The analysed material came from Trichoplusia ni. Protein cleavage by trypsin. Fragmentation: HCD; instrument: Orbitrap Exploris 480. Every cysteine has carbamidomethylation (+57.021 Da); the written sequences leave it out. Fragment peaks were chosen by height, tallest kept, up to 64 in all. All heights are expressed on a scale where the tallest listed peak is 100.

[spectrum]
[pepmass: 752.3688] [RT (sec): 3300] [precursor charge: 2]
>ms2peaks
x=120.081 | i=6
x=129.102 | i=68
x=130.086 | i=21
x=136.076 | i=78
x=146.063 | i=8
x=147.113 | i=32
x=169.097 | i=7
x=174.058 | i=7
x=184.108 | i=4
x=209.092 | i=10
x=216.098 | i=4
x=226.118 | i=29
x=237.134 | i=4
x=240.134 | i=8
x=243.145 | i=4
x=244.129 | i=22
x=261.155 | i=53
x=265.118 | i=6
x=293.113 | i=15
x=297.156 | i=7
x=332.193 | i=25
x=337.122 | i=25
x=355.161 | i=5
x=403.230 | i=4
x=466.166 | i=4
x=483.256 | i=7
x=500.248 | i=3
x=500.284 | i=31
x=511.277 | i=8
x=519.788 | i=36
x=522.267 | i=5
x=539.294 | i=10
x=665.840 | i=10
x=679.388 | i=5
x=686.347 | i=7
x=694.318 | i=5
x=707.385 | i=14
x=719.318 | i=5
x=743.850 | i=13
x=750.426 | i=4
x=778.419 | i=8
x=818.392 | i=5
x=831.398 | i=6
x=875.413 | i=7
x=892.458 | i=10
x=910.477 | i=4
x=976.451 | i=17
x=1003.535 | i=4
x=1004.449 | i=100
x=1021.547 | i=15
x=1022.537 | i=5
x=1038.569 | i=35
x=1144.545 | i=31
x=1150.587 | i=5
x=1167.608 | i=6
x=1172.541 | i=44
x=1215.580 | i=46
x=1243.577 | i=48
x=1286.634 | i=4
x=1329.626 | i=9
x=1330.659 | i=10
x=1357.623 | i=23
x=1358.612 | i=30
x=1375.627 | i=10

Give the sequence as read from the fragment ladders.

The precursor ion at m/z 752.3688 carries charge 2+, so its neutral mass is 1502.723 Da.

y series, read from the C-terminus, beginning at water plus a proton (19.018):
y1 147.113: +128.095 = K
y2 261.155: +114.042 = N
y3 332.193: +71.038 = A
y4 403.230: +71.037 = A
y5 500.284: +97.054 = P
y(n) 686.347: +186.063 = a gap consistent with W, or A + D, or E + G
y(n) 1038.569: +352.222 = a gap, not read here
y(n) 1167.608: +129.039 = E
The whole peptide (MH+) lies 336.12 above the last y ion, matching a gap, not read here

b series, read from the N-terminus, starting from a proton (1.007):
b1 174.058: +173.051 = M with the terminal +42.01
b2 337.122: +163.064 = Y
b3 466.166: +129.044 = E
b5 719.318: +253.152 = a gap consistent with P + R
b6 818.392: +99.074 = V
b7 875.413: +57.021 = G
b8 1004.449: +129.036 = E
b10 1172.541: +168.092 = a gap consistent with A + P
b11 1243.577: +71.036 = A
b12 1357.623: +114.046 = N
Mass difference, last b ion to MH+ minus H2O: 128.10 = K

So far the sequence reads [Acetyl]-MYE{253.152}VGEPAANK, with masses in place of the unread parts.

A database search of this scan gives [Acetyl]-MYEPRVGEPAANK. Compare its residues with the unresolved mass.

Gap 253.152 -> PR (253.154)
Peptide mass: 1502.719 Da (calculated).

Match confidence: 99%
Peak identities:
ion	m/z
y1-H2O	129.102
y1-NH3	130.086
immonium Y	136.076
a1	146.063
y1	147.113
int(PA)	169.097
b1	174.058
int(PAA)	240.134
y2-H2O	243.145
y2-NH3	244.129
y2	261.155
int(YE-CO)	265.118
int(YE)	293.113
y3	332.193
b2	337.122
int(GEPA)	355.161
y4	403.230
b3	466.166
y5-NH3	483.256
y5	500.284
y10-NH3 2+	511.277
y10 2+	519.788
int(PRVGE)	539.294
y12 2+	665.840
y7	686.347
b5	719.318
p-NH3 2+	743.850
b6	818.392
b7	875.413
a8	976.451
b8	1004.449
y10-NH3	1021.547
y10	1038.569
a10	1144.545
y11-NH3	1150.587
y11	1167.608
b10	1172.541
a11	1215.580
b11	1243.577
a12	1329.626
b12	1357.623